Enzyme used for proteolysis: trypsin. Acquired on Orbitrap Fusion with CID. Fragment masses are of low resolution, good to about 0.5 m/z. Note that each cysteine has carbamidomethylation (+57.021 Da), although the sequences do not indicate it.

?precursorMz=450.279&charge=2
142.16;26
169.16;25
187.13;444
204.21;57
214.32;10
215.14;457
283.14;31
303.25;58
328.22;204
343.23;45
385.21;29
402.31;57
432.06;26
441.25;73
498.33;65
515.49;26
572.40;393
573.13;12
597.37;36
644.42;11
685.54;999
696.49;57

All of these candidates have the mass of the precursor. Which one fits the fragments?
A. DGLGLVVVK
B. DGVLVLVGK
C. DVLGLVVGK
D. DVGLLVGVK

Chosen: C (DVLGLVVGK). b and y ions with a match: 1 for A, 6 for B, 13 for C and 9 for D.

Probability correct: 0.99
Fragment ions:
mz,ion
685.54,y7
215.14,b2
187.13,a2
572.40,y6
328.22,b3
441.25,p-H2O(2+)
303.25,y3
402.31,y4
696.49,b7
204.21,y2
343.23,y7(2+)
597.37,b6
385.21,b4
515.49,y5